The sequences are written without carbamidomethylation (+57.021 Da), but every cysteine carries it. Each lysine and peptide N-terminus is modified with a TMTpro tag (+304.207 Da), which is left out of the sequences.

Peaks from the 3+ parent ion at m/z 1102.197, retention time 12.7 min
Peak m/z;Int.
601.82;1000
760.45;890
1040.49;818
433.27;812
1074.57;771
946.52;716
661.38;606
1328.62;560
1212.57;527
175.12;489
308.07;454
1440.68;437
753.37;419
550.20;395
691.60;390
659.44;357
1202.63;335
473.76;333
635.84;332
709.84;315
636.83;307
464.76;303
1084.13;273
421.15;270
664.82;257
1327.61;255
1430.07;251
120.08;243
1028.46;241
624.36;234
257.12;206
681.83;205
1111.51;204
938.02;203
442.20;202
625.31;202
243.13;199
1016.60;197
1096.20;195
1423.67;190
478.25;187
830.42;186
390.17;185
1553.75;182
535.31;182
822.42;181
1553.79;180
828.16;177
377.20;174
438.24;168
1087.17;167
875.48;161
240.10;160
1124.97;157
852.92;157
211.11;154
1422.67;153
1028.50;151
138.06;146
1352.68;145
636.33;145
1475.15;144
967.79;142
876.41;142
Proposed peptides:
#1 QVEVDAQQCM[Oxidation]LEILDTAGTEQFTAMR (secure)
Theoretical neutral mass: 3303.5746 Da
Share of listed intensity explained: 55%
Cleavages seen: 18 of 25
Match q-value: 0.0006
Neutral mass: 3303.569 Da
Residues whose order the peaks leave open: V2-E3, C9-E12, G18-E20, A24-M25
Peak identities:
immonium F 120.08
y1+ 175.12
int LE 243.13
int QQ 257.12
int CM[Oxidation] 308.07
y3+ 377.20
int M[Oxidation]LE 390.17
int CM[Oxidation]L 421.15
b1+ 433.27
y4+ 478.25
int CM[Oxidation]LE 550.20
y5+ 625.31
b3+ 661.38
y6+ 753.37
b4+ 760.45
b5+ 875.48
b6+ 946.52
y9+ 1040.49
b7+ 1074.57
prec-H2O+++ 1096.20
y10+ 1111.51
b8+ 1202.63
y11+ 1212.57
y12+ 1327.61
y13-H2O+ 1422.67
y13-NH3+ 1423.67
y13+ 1440.68
y14+ 1553.75

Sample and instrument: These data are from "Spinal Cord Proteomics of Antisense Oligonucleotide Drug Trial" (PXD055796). Sample species: Homo sapiens. Sample conditions: run type: fraction series; material: spinal cord tissue; extract: high-pH reversed-phase peptide fraction; fraction: 55. Protease: trypsin. MS instrument: Orbitrap Astral | fragmentation: HCD.